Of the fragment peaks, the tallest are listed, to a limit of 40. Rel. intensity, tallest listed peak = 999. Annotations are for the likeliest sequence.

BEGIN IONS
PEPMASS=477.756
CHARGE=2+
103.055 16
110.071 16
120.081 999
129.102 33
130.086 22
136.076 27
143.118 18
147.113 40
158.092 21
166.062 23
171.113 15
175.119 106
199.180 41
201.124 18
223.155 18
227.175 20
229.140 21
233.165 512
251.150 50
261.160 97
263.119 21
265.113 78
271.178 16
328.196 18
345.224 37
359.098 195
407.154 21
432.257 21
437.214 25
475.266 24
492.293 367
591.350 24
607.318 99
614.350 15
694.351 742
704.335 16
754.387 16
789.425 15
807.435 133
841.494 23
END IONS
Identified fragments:
120.081  imm. F
143.118  internal GI-CO
158.092  y1-NH3
171.113  internal GI
175.119  y1
201.124  internal LS
233.165  a2
261.160  b2
271.178  y2-NH3
328.196  y3-NH3
345.224  y3
407.154  internal SDFG
475.266  y4-NH3
492.293  y4
607.318  y5
694.351  y6
789.425  y7-H2O
807.435  y7
Hits:
1) FLSDFGIR | 98%
Share of listed intensity explained: 81%; Bonds covered: 6 of 7; Observed mass: 953.497 Da; Residues the ladder does not order: G6-I7

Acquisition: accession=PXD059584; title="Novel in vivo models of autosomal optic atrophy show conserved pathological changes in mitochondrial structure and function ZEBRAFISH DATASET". Biological source: Danio rerio. Conditions of this sample: material: larval heads. Digestion protease: trypsin. Instrument: Q Exactive. The software merged each recognised isotope cluster into one peak at charge 1.